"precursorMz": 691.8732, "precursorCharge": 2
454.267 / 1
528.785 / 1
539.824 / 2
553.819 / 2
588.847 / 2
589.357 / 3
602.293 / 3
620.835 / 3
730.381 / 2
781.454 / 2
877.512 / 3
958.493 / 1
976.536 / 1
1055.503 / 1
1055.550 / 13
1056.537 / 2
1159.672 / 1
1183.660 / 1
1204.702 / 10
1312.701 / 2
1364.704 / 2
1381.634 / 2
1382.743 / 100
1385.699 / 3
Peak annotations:
parent: 1382.743
y9: 1055.550
b12: 1204.702
y11++: 620.835
y5: 602.293
y6: 730.381
b8: 781.454
y10: 1183.660
int(KPID): 454.267
y8: 958.493
Ranked matches:
  AAGKPIDKPNLVC[+57.0215] (confidence 99%)
Modified residues: carbamidomethylation on C13; Chemical formula: C60H103N17O18S; Theoretical neutral mass: 1381.7388 Da; Cleavages seen: 7 of 12; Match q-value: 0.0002; Taxon: Akkermansia muciniphila; Precursor neutral mass: 1381.732 Da

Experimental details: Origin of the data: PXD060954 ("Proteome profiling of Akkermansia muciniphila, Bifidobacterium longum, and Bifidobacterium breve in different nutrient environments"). The sample is from Akkermansia muciniphila ATCC BAA-835. Recorded for this sample: strain: ATCC BAA-835; treatment: monoculture; medium: BHI base medium; material: cell pellet; time: 24 h. The digestion used trypsin. MS used: timsTOF Pro.